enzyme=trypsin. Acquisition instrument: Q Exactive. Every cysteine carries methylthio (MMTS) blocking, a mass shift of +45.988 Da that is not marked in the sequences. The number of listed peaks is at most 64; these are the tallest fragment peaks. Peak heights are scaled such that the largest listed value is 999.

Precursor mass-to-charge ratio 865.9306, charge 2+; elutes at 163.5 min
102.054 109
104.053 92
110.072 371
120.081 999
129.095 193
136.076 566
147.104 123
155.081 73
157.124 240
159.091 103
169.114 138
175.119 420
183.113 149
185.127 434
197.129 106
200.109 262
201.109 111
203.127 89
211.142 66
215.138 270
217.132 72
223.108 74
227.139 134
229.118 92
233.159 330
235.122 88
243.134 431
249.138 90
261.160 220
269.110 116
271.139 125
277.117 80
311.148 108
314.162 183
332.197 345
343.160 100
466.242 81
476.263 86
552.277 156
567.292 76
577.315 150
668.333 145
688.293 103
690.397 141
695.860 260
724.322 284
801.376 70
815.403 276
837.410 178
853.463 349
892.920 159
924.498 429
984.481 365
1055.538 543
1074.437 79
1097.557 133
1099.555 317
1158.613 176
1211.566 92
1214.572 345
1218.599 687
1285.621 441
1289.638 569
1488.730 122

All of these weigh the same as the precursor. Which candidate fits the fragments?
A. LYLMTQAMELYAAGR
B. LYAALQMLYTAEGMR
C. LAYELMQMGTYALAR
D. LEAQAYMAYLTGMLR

Which one? D, LEAQAYMAYLTGMLR.

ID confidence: confident
Fragment ions:
175.119 → y1+
476.263 → y4+
577.315 → y5+
690.397 → y6+
853.463 → y7+
924.498 → y8+
1055.538 → y9+
1218.599 → y10+
1289.638 → y11+
1488.730 → y13+
243.134 → b2+
215.138 → a2+
271.139 → internal AQA
102.054 → E immonium
104.053 → M immonium
136.076 → Y immonium
Probably co-isolated: AIFLADGNIFTTGFSR/2 at m/z 865.45, with b2+ 185.127, b3+ 332.197, y4+ 466.242, y5+ 567.292, y6+ 668.333, y7+ 815.403, y10+ 1099.555, y11+ 1214.572, y12+ 1285.621